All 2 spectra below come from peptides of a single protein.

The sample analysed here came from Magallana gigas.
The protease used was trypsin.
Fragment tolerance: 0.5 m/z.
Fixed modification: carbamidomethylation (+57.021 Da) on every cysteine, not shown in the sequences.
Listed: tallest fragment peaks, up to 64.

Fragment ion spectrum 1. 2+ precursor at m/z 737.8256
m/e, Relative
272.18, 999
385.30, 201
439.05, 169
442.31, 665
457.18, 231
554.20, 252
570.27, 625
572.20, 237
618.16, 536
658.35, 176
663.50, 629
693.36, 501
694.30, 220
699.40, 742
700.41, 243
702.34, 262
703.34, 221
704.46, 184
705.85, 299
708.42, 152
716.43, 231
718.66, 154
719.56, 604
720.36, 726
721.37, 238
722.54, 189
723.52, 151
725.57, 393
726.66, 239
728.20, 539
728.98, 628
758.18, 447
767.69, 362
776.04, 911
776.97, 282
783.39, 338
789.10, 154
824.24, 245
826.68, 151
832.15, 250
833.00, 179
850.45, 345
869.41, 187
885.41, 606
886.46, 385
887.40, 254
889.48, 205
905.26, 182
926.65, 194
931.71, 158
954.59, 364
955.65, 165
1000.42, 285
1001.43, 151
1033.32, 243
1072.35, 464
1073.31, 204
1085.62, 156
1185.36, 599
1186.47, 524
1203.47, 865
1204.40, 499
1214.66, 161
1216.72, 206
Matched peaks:
272.18  y2
385.30  y3
442.31  y4
457.18  b4-H2O
570.27  y5
572.20  b5-H2O
699.40  y6
700.41  y6 isotope
728.98  precursor-H2O++
885.41  y7
886.46  y7 isotope
905.26  b7
1000.42  y8
1001.43  y8 isotope
1033.32  b8
1072.35  b9-H2O
1073.31  b9-H2O isotope
1203.47  b10
1204.40  b10 isotope
Peptide candidates:
1. EEDTDWEQGLPR (near certain, 99%)

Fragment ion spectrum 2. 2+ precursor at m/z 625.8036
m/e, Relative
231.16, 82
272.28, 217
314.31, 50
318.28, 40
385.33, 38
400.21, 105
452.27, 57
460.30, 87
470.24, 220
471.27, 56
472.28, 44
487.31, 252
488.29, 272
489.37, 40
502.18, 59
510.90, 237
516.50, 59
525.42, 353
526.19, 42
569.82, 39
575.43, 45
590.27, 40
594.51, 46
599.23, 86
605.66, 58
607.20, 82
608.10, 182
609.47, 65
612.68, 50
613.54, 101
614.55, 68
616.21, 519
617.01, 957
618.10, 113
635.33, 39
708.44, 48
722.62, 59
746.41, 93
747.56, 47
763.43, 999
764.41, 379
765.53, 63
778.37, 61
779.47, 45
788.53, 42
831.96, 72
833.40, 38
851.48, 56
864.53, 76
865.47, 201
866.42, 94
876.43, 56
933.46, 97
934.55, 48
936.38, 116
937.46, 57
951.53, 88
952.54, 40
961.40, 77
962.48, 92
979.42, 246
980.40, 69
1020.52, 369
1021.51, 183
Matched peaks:
231.16  b2
272.28  y2
318.28  b3
400.21  y3
460.30  a5
470.24  b5-H2O or y4-NH3
487.31  y4
488.29  b5
489.37  b5 isotope
510.90  y9++
575.43  y10++
599.23  y5-NH3
616.21  y5
617.01  precursor-H2O++
635.33  b6
746.41  b7-H2O or y6-NH3
763.43  y6
833.40  b8-H2O
851.48  b8
876.43  y7
933.46  y8
934.55  y8 isotope
961.40  b9-H2O
962.48  b9-NH3
979.42  b9
980.40  b9 isotope
1020.52  y9
1021.51  y9 isotope
Peptide candidates:
1. TESGIFESQPR (near certain, 99%)

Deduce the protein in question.
LIM domain and actin-binding protein 1 (CGI_10012729, K1QT91).

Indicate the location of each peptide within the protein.
TESGIFESQPR (795-805), EEDTDWEQGLPR (1144-1155).

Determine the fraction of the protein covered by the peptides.
Covered: 23 of 1387 residues = 2%.